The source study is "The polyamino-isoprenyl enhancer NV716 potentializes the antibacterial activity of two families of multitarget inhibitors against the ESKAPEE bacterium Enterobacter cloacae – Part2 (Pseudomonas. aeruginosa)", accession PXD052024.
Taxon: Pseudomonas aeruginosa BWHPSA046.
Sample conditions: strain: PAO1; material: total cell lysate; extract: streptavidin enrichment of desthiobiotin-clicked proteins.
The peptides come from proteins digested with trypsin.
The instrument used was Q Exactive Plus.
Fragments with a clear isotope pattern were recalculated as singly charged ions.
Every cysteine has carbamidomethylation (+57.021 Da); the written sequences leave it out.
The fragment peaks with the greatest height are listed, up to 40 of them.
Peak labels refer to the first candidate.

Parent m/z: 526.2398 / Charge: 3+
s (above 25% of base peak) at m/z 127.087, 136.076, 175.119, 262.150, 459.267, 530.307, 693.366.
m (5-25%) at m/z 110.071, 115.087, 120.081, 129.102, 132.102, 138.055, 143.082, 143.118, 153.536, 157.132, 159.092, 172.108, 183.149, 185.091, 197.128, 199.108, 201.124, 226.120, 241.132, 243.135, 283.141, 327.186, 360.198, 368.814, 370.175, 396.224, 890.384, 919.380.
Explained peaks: y1 +R (175.119) | y3 +AN (360.198) | y4 +V (459.267) | y5 +A (530.307) | y6 +Y (693.366) | b2 +AA (143.082) | b5-18 (370.175) | a2 (115.087) | imm Y (136.076)
Assignment: AASGTDYAM(ox)YAVANR
Assignment confidence: 0.90
Competing matches: none close
Formula: C66H101N19O24S | Monoisotopic mass: 1575.6988 Da | Intensity explained: 52% | Bond coverage: 6 of 14 | Species: Pseudomonas aeruginosa